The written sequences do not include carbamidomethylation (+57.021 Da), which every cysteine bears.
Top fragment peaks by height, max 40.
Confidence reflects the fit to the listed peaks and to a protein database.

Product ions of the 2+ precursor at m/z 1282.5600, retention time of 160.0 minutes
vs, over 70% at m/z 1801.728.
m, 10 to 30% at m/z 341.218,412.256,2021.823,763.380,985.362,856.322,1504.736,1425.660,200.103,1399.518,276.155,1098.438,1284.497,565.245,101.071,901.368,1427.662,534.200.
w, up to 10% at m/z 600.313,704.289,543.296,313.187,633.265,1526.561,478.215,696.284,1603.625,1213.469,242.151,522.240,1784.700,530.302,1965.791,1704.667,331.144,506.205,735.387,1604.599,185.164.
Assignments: 276.155 is y2, 478.215 is y4, 565.245 is y5, 696.284 is y6, 856.322 is y7, 985.362 is y8, 1098.438 is y9, 1213.469 is y10, 1284.497 is y11, 1399.518 is y12, 1603.625 is y14, 1704.667 is y15, 1801.728 is y16, 901.368 is y16++, 2021.823 is y18, 341.218 is b3, 412.256 is b4, 543.296 is b5, 600.313 is b6, 763.380 is b7, 1784.700 is y16-NH3, 185.164 is a2, 735.387 is a7, 200.103 is int QA, 242.151 is int LQ, 313.187 is int LQA, 331.144 is int QAM, 101.071 is imm(Q)
Top candidate: VLQAMGYPTGFDADIECMSSDEK, probability 99%
Calculated monoisotopic mass: 2563.0917 Da; Mass error: +5.4 ppm; Bonds covered: 17 of 22; Protein match: Spermatid perinuclear RNA-binding protein (STRBP, Q96SI9); Location: 447-469; Protein's organism: Homo sapiens; Precursor neutral mass: 2563.105 Da

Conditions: Sample source (organism): Homo sapiens. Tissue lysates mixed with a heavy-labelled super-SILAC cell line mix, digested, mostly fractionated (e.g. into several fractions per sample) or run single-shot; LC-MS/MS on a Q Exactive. Conditions of this sample: material: cell line. Proteolysis: trypsin. Fragmentation | HCD.